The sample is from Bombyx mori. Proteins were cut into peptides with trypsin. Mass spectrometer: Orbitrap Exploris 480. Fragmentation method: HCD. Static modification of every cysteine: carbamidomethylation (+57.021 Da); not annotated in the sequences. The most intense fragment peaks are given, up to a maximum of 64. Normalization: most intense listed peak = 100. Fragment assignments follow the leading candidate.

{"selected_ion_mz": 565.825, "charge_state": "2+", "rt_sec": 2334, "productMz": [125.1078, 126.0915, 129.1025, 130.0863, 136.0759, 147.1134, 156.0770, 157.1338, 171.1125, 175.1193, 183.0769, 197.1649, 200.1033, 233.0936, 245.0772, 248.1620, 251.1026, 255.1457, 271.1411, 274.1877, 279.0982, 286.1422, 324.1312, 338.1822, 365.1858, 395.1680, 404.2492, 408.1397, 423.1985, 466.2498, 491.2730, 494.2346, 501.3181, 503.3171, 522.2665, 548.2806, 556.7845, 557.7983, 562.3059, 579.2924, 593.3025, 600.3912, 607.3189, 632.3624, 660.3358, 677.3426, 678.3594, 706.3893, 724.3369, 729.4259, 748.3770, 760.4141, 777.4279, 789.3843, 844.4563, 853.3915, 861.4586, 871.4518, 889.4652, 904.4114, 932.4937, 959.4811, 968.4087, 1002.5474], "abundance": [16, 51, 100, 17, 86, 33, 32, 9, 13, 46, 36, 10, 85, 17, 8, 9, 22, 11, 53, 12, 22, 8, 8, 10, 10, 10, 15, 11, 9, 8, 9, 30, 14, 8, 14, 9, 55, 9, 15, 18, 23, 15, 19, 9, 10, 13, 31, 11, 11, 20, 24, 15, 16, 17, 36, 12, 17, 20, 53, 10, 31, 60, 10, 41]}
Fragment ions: 147.1134 -> y1 +K, 404.2492 -> y4 +SGL, 503.3171 -> y5 +V, 632.3624 -> y6 +E, 760.4141 -> y7 +Q, 889.4652 -> y8 +E, 1002.5474 -> y9 +L, 871.4518 -> b8, 129.1025 -> y1-H2O, 130.0863 -> y1-NH3
Sequence: KLEQEVSGLK
Estimated probability: 0.90
Mods: none | Elemental formula: C49H87N13O17 | Calculated monoisotopic mass: 1129.6343 Da | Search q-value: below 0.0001
Probable co-eluting peptide: YDEMVEAM(+15.99)K, charge 2, m/z 566.24; its peaks: 279.0982 -> b2, 365.1858 -> y3, 408.1397 -> b3, 724.3369 -> y6, 968.4087 -> y8